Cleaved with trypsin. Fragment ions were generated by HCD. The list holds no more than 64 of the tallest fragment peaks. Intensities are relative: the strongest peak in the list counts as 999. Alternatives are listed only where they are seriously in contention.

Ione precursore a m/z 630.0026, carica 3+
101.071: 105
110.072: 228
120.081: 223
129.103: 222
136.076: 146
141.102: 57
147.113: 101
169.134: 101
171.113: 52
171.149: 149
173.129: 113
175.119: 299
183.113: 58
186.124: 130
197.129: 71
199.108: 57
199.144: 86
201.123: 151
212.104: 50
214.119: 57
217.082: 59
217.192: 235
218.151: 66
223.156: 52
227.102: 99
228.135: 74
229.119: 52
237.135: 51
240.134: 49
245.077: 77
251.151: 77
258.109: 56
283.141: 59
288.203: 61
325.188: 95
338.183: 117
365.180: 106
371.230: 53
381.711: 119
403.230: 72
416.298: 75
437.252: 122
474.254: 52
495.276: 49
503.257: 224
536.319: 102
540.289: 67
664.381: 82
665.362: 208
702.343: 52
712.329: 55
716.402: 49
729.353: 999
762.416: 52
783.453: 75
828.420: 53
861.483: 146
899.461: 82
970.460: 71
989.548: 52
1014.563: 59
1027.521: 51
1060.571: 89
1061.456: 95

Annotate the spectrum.
175.12 y1 +R | 503.26 y5 | 729.35 y7 +PE | 365.18 y7 2+ | 828.42 y8 +V | 899.46 y9 +A | 1027.52 y10 +Q | 201.12 b2 +TV | 338.18 b3 +H | 437.25 b4 +V | 536.32 b5 +V | 665.36 b6 +Q[Deamidated] | 762.42 b7 +P | 381.71 b7 2+ | 861.48 b8 +V | 989.55 b9 +Q | 495.28 b9 2+ | 1060.57 b10 +A | 712.33 y7-NH3 | 183.11 b2-H2O | 173.13 a2 | 169.13 PV-CO internal | 171.11 AV internal | 171.15 VV-CO internal | 197.13 PV internal | 199.11 Q[Deamidated]P-CO internal | 199.14 VV internal | 227.10 Q[Deamidated]P internal | 228.14 VQ internal | 229.12 VQ[Deamidated] internal | 237.14 VH internal | 258.11 GEA internal | 325.19 PVQ internal | 101.07 imm. Q | 110.07 imm. H

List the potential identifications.
TVHVVQ[Deamidated]PVQAVPEGEAAR, 0.98

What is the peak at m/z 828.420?
Identity of m/z 828.420: y8 - the last 8 residues (VPEGEAAR), charge 1+.